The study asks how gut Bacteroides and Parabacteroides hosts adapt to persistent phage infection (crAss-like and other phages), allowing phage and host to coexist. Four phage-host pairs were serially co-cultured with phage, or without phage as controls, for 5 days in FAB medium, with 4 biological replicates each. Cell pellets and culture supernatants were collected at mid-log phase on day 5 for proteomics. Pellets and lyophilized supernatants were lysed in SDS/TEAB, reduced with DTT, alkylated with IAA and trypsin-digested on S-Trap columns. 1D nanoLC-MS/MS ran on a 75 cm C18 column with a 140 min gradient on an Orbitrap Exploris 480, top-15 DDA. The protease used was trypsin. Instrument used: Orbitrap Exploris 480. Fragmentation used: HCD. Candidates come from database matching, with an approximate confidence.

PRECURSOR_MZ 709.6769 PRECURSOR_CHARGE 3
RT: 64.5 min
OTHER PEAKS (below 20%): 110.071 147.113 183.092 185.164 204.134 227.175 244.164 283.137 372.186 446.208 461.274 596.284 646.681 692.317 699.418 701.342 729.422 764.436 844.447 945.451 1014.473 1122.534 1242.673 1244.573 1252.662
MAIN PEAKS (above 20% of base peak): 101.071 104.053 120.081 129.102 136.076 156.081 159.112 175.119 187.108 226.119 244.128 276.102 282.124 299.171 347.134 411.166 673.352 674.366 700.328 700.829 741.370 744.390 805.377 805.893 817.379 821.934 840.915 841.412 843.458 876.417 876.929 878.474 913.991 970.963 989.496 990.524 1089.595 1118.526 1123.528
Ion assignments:
104.05: imm. M
120.08: imm. F
129.10: y1-H2O
136.08: imm. Y
147.11: y1
159.11: a2
187.11: b2
204.13: y2
226.12: b3-H2O
244.13: b3
276.10: internal SGM
446.21: b5
461.27: y4
673.35: y6
741.37: y14(2+)
744.39: y7
805.89: y15(2+)
841.41: y16(2+)
843.46: y8
876.93: y17(2+)
970.96: y19(2+)
990.52: y9
1014.47: y20(2+)
1089.60: y10
1252.66: y11
Assignment: VSGMAAEGGN(deam)YVFVAPDKEGK
P(correct): 90%
Molecular formula: C93H143N23O32S | Calculated monoisotopic mass: 2125.9990 Da | Precursor error: +4.6 ppm | Backbone bonds with an ion: 16 of 20 | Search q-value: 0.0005 | Order taken from the database: G8-N10, P16-D17, K18-E19